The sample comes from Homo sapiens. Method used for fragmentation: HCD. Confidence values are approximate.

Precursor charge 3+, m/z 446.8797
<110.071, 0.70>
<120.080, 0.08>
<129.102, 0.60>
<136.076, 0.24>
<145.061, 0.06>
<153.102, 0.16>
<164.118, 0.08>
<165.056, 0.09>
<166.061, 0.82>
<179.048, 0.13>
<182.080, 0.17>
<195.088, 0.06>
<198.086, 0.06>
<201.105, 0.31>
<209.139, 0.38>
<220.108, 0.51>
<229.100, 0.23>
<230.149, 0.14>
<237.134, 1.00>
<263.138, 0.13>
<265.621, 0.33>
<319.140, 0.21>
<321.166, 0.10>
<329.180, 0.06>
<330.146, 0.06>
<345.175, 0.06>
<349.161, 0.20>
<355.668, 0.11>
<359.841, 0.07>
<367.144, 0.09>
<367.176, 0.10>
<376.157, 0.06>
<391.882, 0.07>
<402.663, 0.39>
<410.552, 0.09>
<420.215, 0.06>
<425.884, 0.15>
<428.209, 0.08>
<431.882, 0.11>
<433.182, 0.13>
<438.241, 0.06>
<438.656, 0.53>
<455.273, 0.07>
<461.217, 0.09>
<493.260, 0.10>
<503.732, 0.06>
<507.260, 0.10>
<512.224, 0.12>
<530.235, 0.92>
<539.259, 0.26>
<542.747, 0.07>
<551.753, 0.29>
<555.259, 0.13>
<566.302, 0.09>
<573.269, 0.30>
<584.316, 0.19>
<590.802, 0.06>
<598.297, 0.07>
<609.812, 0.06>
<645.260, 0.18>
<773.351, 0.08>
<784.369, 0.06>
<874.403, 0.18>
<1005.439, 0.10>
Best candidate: VHPMTKDPGGHY, 0.99
PTMs: none
Molecular formula: C59H87N17O17S
Theoretical neutral mass: 1337.6187 Da
Precursor neutral mass: 1337.617 Da
Stretches of unproven order: V1-H2
Peak identities: 237.134 b(2) | 530.235 y(5) | 110.071 Imm-H | 209.139 a(2) | 265.621 y(5)++ | 573.269 int. PMTKD | 551.753 y(10)++ | 136.076 Imm-Y | 319.140 y(2) | 349.161 int. PGGH | 645.260 y(6) | 874.403 y(8) | 182.080 y(1) | 433.182 y(4) | 1005.439 y(9) | 773.351 y(7) | 542.747 y(10)-H2O++ | 330.146 int. PMT | 376.157 y(3) | 345.175 int. TKD